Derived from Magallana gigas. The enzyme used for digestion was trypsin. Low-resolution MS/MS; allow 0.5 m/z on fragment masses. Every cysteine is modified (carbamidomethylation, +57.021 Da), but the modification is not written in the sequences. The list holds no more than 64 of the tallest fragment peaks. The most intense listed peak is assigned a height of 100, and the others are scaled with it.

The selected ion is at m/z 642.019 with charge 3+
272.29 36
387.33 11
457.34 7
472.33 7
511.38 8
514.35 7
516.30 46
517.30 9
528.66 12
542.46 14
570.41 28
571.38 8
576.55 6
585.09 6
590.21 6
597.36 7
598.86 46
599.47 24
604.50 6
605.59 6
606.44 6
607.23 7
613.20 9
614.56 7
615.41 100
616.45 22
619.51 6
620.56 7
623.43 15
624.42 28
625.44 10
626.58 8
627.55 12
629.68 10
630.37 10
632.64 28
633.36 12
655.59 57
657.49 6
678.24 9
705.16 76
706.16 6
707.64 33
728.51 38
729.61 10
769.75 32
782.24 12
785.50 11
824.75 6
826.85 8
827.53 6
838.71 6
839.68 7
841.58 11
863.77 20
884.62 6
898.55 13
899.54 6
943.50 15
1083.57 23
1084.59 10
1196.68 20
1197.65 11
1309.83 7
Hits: {"VVEELSQLGQLLVEDPR": "99%"}
Modifications: none
Chemical formula: C84H142N22O29
Theoretical neutral mass: 1923.0313 Da
Share of listed intensity explained: 66%
Bond coverage: 12 of 16
Precursor neutral mass: 1923.035 Da
Explained peaks: 272.29 y2 | 387.33 y3 | 457.34 b4 | 516.30 y4 | 517.30 y4 iso1 | 542.46 b10^2 | 570.41 b5 or y10^2 | 597.36 y5-H2O | 598.86 b11^2 | 615.41 y5 | 616.45 y5 iso1 | 655.59 b12^2 | 657.49 b6 | 678.24 y12^2 | 705.16 b13^2 | 728.51 y6 | 729.61 y6 iso1 | 769.75 b14^2 | 785.50 b7 | 826.85 b15^2 | 841.58 y7 | 863.77 y15^2 | 898.55 b8 | 899.54 b8 iso1 | 1083.57 b10 | 1084.59 b10 iso1 | 1196.68 b11 | 1197.65 b11 iso1 | 1309.83 b12